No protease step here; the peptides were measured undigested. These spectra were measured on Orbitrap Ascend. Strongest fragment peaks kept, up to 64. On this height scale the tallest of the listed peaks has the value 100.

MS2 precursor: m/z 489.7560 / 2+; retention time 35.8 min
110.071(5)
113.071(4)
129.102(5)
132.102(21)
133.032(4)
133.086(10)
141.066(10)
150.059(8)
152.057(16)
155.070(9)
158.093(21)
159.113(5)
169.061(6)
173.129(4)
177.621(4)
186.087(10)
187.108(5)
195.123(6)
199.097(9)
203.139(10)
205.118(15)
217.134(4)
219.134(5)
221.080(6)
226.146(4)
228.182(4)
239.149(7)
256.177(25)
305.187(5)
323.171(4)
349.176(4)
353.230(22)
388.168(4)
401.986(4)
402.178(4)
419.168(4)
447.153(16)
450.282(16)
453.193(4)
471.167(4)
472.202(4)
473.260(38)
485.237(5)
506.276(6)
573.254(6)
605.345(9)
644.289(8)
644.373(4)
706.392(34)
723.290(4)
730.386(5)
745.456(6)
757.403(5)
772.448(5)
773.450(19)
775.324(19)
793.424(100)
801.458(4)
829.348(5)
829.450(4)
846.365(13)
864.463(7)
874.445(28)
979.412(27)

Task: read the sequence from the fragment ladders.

The precursor ion (m/z 489.7560, charge 2+) has a neutral mass of 977.497 Da.

y ions in order from the C-terminus, measured from water plus a proton (19.018):
y1 150.059: +131.041 = M
y? 506.276: +356.217 = residues not identified by this step
y? 605.345: +99.069 = V
y? 706.392: +101.047 = T
y? 793.424: +87.032 = S
y? 864.463: +71.039 = A
Subtract the last y ion from the whole peptide (MH+): 114.04 = N

From the N-terminus, the b series, with one proton (1.007) as its origin:
b2 186.087: +185.080 = tentatively A + N, or G + Q, order unknown
b? 730.386: +544.299 = residues not identified by this step
b? 829.450: +99.064 = V
Subtract the last b ion from the whole peptide (MH+, less water): 131.04 = M

b 730.386 plus y 506.276 differs from the neutral mass plus two protons by 257.15 = tentatively E + K, or R + T, order unknown

So far the sequence reads NASTV[gap 257.15]VM, with masses in place of the unread parts.

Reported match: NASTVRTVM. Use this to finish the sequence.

257.15 = RT (calculated 257.149)
Peptide mass: 977.496 Da (calculated).

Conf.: 99%
Interpreted peaks: y1 150.059, a2 158.093, b2-NH3 169.061, b2 186.087, y4 506.276, y5 605.345, y6 706.392, b7 730.386, y7 793.424, a8 801.458, b8 829.450, y8 864.463